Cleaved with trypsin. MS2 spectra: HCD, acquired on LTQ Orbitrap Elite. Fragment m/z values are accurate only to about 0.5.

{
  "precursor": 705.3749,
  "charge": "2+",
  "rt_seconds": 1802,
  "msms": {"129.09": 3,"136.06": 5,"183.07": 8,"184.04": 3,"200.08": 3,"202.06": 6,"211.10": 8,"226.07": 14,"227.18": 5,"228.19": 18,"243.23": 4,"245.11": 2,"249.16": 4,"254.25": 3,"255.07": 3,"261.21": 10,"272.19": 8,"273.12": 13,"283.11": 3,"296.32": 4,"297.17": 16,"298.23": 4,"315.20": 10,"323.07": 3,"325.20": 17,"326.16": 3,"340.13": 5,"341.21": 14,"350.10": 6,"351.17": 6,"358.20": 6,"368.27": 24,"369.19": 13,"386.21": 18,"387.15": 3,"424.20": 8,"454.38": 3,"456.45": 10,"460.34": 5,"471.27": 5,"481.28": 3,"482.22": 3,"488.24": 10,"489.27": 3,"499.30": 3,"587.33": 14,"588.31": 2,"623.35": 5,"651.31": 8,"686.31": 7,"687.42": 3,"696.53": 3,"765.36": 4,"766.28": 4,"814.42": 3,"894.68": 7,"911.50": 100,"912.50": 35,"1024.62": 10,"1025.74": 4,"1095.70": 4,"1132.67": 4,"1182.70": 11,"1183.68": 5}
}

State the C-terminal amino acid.
The residue is lysine (K).

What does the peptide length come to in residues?
12 amino acid residues.

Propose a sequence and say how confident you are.
  LNSAIPQVYYNK, high

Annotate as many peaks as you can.
911.50 y7
912.50 y7 M+1
368.27 b4-H2O
228.19 b2
386.21 b4
297.17 b3-H2O
587.33 y4
1182.70 y10
1024.62 y8
456.45 y7^2
315.20 b3
261.21 y2
211.10 b2-NH3
424.20 y3
686.31 y5
358.20 a4
136.06 Y immonium
471.27 a5
1183.68 y10 M+1
1095.70 y9
1025.74 y8 M+1
1132.67 b10-NH3
243.23 y2-H2O
687.42 y5 M+1
129.09 y1-H2O
200.08 a2
499.30 b5
387.15 b4 M+1
481.28 b5-H2O
814.42 y6
588.31 y4 M+1

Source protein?
Tryptophan synthase beta chain (trpB, B8I614, Ruminiclostridium cellulolyticum), residues 116 to 127.

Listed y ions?
y2, y3, y4, y5, y6, y7, y8, y9 and y10.

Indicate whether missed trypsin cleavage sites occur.
No missed cleavages.

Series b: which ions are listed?
b2, b3, b4 and b5.